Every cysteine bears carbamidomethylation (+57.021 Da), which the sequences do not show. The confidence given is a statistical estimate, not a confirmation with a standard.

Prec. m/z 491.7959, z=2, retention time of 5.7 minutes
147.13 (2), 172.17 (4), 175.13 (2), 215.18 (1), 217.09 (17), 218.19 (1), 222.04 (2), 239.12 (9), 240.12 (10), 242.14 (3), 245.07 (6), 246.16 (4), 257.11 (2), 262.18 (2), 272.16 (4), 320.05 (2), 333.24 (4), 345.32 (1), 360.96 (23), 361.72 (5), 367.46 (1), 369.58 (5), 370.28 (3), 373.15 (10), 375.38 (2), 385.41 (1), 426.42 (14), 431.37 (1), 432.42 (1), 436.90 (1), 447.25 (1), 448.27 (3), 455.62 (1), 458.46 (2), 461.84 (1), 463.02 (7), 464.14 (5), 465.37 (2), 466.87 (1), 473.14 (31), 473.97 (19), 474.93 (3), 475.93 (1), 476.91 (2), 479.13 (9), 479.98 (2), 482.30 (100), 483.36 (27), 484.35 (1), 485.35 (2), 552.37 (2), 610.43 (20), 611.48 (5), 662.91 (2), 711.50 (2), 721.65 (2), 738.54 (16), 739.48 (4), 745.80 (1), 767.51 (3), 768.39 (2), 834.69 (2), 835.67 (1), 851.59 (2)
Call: MLQKPLPR
Assignment confidence: confident, 99%
Formula: C44H79N13O10S
Mass error: -2.1 ppm
Matched intensity: 52%
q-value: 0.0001
Source protein: Uncharacterized protein (Tb07.13M20.420, Q57YA9)
Protein positions: 107-114
Protein's organism: Trypanosoma brucei
Stretches of unproven order: P5-L6
Labelled peaks: [(175.13, "y1"), (217.09, "a2"), (245.07, "b2"), (272.16, "y2"), (373.15, "b3"), (426.42, "y7(2+)"), (482.30, "y4"), (483.36, "y4 M+1"), (610.43, "y5"), (611.48, "y5 M+1"), (738.54, "y6"), (739.48, "y6 M+1")]

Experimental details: Sampled organism(s): Trypanosoma brucei brucei TREU927. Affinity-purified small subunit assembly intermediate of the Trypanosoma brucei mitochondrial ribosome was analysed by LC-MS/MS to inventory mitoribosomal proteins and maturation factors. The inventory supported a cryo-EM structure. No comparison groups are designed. Recorded for this sample: strain: TREU927; material: affinity-purified mitoribosomal small subunit assembly intermediate. For digestion, trypsin was used. Instrument of acquisition: LTQ Orbitrap Elite. MS2 resolution: low (0.5 m/z tolerance).